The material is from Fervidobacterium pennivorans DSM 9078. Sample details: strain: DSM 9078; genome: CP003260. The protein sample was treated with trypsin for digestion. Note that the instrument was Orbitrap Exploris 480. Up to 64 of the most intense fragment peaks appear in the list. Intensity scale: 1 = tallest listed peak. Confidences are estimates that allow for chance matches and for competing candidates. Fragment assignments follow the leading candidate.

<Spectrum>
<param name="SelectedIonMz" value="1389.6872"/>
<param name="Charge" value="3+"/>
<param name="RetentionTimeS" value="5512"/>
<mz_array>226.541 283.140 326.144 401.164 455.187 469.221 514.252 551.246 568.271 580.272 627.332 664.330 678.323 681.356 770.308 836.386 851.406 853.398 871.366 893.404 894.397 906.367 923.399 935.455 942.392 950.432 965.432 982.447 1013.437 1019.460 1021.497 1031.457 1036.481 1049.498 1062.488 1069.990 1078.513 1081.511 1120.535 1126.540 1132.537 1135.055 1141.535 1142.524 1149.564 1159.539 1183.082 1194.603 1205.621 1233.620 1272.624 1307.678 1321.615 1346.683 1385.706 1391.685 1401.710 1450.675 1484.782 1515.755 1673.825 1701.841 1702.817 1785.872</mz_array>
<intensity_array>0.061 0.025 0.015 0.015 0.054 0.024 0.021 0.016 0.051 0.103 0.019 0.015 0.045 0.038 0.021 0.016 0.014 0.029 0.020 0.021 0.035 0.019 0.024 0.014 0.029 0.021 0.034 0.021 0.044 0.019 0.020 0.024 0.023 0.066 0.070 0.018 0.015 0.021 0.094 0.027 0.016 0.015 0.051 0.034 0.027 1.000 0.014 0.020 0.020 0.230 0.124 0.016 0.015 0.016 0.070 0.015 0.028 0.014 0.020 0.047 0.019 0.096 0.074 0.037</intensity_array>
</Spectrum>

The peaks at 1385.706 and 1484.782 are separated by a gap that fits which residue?
The interval measures 99.076 and matches valine (V), residue mass 99.068.

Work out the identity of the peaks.
678.323 (y6), 894.397 (y8 +TD), 965.432 (y9 +A), 1062.488 (y10 +P), 1159.539 (y11 +P), 580.272 (y11++), 1272.624 (y12 +I), 1385.706 (y13 +I), 1484.782 (y14 +V), 1785.872 (y17 +GDE), 893.404 (b8), 950.432 (b9 +G), 1049.498 (b10 +V), 1120.535 (b11 +A), 1233.620 (b12 +L), 1401.710 (b14 +PA), 1515.755 (b15 +N), 1701.841 (b16 +W), 1078.513 (b20++), 1135.055 (b21++ +L), 1391.685 (b26++), 1141.535 (y11-H2O), 1142.524 (y11-NH3), 1069.990 (b20-NH3++), 1126.540 (b21-NH3++), 1183.082 (b22-NH3++), 1205.621 (a12), 283.140 (int PAN), 326.144 (int PNN), 401.164 (int GDEV), 455.187 (int PNNE), 469.221 (int PANW), 568.271 (int PNNEL), 681.356 (int PNNELI)

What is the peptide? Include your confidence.
GLQVNDEHGVALPANWPNNELIGDEVIIPPATDC[Carbamidomethyl]QTAAK
Confidence in the match: confident, 99%

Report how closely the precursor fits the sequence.
The expected m/z is 1389.6866, making the error +0.5 ppm.

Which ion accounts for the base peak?
What appears at m/z 1159.539 is y11, namely the last 11 residues (PPATDCQTAAK), charge 1+.

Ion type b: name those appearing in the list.
b8, b9, b10, b11, b12, b14, b15, b16, b20, b21 and b26.

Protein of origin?
Peroxiredoxin (Ferpe_1805, H9UEB5), residues 156 to 194.